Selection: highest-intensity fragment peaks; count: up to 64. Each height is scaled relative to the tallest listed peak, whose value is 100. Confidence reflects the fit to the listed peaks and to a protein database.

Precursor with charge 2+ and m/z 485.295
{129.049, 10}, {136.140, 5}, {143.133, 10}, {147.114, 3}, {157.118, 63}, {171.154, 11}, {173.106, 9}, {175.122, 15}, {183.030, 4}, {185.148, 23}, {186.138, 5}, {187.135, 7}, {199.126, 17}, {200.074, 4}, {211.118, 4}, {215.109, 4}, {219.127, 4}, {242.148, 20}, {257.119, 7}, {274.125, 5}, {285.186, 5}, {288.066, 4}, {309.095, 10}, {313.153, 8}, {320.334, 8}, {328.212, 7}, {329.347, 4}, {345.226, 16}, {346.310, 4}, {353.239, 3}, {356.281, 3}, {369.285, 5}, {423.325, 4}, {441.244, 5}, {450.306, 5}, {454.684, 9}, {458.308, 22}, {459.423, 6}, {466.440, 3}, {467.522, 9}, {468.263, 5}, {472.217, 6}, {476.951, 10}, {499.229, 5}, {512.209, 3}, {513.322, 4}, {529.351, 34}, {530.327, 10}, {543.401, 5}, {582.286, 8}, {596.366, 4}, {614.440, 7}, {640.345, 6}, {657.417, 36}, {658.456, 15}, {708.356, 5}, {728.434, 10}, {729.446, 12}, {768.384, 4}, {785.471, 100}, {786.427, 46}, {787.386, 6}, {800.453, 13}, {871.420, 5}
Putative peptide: ALGAQAIAVR (99%)
Modified residues: none | Elemental formula: C42H76N14O12 | Matched intensity: 36% | Cleavages seen: 7 of 9 | Order taken from the database: A1-L2, A8-V9
Explained peaks: 175.122 is y1, 242.148 is b3, 345.226 is y3, 441.244 is b5, 458.308 is y4, 529.351 is y5, 657.417 is y6, 728.434 is y7, 785.471 is y8

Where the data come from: Peptides were produced with trypsin as the protease. MS instrument: Orbitrap Fusion | fragmentation: HCD.